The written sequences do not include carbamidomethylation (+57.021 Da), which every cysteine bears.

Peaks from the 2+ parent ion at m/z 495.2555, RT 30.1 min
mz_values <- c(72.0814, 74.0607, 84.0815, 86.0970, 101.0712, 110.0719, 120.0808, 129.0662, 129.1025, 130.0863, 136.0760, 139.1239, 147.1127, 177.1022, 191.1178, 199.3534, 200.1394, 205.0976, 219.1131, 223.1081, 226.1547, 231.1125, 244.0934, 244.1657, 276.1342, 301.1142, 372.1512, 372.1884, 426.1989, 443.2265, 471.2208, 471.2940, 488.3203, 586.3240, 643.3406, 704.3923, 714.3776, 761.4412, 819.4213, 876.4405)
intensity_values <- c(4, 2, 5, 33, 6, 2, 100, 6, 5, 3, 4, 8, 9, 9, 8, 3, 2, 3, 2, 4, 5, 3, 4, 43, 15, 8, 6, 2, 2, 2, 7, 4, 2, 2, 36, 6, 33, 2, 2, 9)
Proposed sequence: AGFAGDQVPK 99%
Modifications: none
Elemental formula: C44H68N12O14
Theoretical neutral mass: 988.4978 Da
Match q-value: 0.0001
From protein: Actin, putative (G4LW08)
Location: 23-32
Protein's organism: Schistosoma mansoni
Order not fixed by the main ion series: A1-G2, Q7-V8
Matched peaks: 72.0814 (imm. V) | 84.0815 (imm. K-NH3) | 101.0712 (a2) | 120.0808 (imm. F) | 129.0662 (b2) | 129.1025 (y1-H2O) | 130.0863 (y1-NH3) | 147.1127 (y1) | 177.1022 (internal GF-CO) | 191.1178 (internal FA-CO) | 205.0976 (internal GF) | 219.1131 (internal FA) | 226.1547 (y2-H2O) | 244.0934 (internal DQ) | 244.1657 (y2) | 276.1342 (b3) | 301.1142 (internal GDQ) | 372.1512 (internal AGDQ) | 471.2940 (y4) | 586.3240 (y5) | 643.3406 (y6) | 714.3776 (y7)

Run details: The sample was taken from Schistosoma mansoni. Digestion enzyme: trypsin.